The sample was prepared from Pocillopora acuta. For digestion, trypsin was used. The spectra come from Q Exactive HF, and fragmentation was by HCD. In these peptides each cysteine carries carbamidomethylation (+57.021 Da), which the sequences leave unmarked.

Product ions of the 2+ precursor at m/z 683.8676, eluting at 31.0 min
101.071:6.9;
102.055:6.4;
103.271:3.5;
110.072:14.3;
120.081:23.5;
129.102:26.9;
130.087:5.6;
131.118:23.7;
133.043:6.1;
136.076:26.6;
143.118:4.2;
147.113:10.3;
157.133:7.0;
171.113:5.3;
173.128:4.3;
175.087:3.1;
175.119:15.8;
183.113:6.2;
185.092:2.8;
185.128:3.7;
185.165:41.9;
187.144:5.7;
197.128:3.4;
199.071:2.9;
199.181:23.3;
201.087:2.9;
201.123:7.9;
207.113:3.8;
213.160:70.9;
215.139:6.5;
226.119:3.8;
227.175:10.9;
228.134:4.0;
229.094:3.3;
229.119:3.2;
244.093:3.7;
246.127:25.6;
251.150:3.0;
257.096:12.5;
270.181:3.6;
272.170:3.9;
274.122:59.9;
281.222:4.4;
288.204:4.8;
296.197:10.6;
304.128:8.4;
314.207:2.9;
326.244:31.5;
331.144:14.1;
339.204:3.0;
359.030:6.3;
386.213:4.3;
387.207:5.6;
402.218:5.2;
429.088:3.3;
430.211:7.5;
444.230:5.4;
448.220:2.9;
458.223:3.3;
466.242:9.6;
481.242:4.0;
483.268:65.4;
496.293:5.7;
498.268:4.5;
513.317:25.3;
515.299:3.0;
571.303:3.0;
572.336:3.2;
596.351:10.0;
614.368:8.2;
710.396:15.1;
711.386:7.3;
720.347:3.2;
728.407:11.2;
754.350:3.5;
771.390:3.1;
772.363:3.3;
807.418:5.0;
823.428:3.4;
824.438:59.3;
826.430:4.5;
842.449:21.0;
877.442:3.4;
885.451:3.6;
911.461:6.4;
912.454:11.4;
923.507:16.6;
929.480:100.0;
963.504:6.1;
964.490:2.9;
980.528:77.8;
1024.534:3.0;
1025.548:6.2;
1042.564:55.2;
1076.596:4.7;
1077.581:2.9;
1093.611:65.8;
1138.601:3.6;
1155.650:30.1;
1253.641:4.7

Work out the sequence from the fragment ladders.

Since the precursor at m/z 683.8676 has charge 2+, its neutral mass is 1365.721 Da.

y series (read from the C-terminus; start 19.018, water plus a proton):
y1 175.119: +156.101 = R
y2 272.170: +97.051 = P
y(n) 386.213: +114.043 = maybe N, or G + G
y(n) 483.268: +97.055 = P
y(n) 596.351: +113.083 = L/I
y(n) 710.396: +114.045 = N
y(n) 824.438: +114.042 = N
y(n) 923.507: +99.069 = V
y(n) 980.528: +57.021 = G
y(n) 1093.611: +113.083 = L/I
y(n) 1253.641: +160.030 = C(+57.02)
Delta (MH+ - last y): 113.09 = L/I

From a start of one proton (1.007), the b ions read from the N-terminal end:
b2 274.122: +273.115 = a gap consistent with C(+57.02) + L/I, or S + W
b3 387.207: +113.085 = L/I
b4 444.230: +57.023 = G

What the steps support is LCLGVNNLP[114.043 Da]PR; they leave the rest open. Each L may be isoleucine.

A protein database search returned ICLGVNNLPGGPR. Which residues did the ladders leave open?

114.043 Da is GG, whose residues add up to 114.043.
Total: 1365.719 Da calculated, 1365.721 Da from the precursor.

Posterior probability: 0.99
Annotation: 175.119 y1, 272.170 y2, 386.213 y4, 483.268 y5, 596.351 y6, 710.396 y7, 824.438 y8, 923.507 y9, 980.528 y10, 1093.611 y11, 1253.641 y12, 274.122 b2, 387.207 b3, 444.230 b4, 466.242 y5-NH3, 807.418 y8-NH3, 754.350 b7-NH3, 963.504 b9-H2O, 964.490 b9-NH3, 246.127 a2, 270.181 int. LGV, 331.144 int. CLG, 430.211 int. CLGV, 133.043 Imm-C(cam)
Likely also present: LVIISNNTPQLR, charge 2, m/z 684.40; its peaks: 213.160 b2, 288.204 y2, 326.244 b3, 513.317 y4, 728.407 y6, 842.449 y7, 929.480 y8, 1042.564 y9, 1155.650 y10